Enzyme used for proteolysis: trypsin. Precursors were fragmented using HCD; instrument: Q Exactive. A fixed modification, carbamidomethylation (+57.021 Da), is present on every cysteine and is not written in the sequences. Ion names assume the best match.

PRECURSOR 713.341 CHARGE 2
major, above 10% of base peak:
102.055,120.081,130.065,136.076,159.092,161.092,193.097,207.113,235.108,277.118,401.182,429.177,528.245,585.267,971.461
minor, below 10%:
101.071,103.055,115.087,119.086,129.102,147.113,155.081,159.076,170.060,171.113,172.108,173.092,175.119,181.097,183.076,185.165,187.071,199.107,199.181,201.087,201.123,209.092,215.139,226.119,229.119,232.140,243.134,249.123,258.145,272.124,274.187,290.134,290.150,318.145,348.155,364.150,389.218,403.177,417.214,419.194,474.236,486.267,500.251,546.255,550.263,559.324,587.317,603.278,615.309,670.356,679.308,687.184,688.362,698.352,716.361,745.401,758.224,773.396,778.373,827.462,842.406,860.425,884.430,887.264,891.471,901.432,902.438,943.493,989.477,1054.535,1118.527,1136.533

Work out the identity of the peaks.
m/z 102.06: a1
m/z 120.08: imm F
m/z 136.08: imm Y
m/z 155.08: internal-PG
m/z 159.09: imm W
m/z 161.09: y2
m/z 171.11: internal-GL
m/z 173.09: internal-EA-CO
m/z 183.08: internal-EA-H2O
m/z 199.11: a2
m/z 201.09: internal-EA
m/z 207.11: internal-SF-CO
m/z 209.09: b2-H2O
m/z 235.11: internal-SF
m/z 249.12: internal-FE-CO
m/z 272.12: y3-H2O
m/z 277.12: internal-FE
m/z 290.13: y3
m/z 318.15: internal-PGY
m/z 348.16: internal-FEA
m/z 364.15: internal-SFE
m/z 417.21: internal-PGYV
m/z 419.19: y4-H2O
m/z 429.18: b4-H2O
m/z 474.24: internal-PGYVG
m/z 528.25: b5-H2O
m/z 546.26: b5
m/z 585.27: b6-H2O
m/z 587.32: internal-PGYVGL
m/z 603.28: b6
m/z 688.36: a7
m/z 698.35: b7-H2O
m/z 716.36: b7
m/z 884.43: b8-H2O
m/z 902.44: b8
m/z 971.46: b9-H2O
m/z 989.48: b9
m/z 1118.53: b10-H2O
m/z 1136.53: b10

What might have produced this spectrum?
EPGYVGLWSFEAA - confident

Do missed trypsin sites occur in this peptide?
There are none.

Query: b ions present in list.
b5, b6, b7, b8, b9 and b10.